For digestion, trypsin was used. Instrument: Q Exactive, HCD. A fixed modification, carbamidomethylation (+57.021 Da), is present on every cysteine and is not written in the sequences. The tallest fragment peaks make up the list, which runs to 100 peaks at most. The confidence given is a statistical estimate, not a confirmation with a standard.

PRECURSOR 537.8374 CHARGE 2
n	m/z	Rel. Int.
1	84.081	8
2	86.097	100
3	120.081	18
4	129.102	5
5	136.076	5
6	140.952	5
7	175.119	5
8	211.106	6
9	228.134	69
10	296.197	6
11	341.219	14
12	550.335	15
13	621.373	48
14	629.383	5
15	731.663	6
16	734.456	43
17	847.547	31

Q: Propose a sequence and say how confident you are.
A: LNILALVYR
Match confidence: 0.99

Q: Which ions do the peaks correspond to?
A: y1 = 175.119; y4 = 550.335; y5 = 621.373; y6 = 734.456; y7 = 847.547; b2 = 228.134; b3 = 341.219; b2-NH3 = 211.106; immonium L/I = 86.097; immonium Y = 136.076

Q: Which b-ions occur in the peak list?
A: b2 and b3.

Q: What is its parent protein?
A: Kinesin light chain 1 (Klc1, O88447), residues 256 to 264 (not unique: other genes encoding it, 3).

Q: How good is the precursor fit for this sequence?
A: By calculation the m/z is 537.8371, which means an error of +0.5 ppm.

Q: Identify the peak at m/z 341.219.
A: The peak at m/z 341.219 is the ion b3, which here means the first 3 residues (LNI), charge 1+.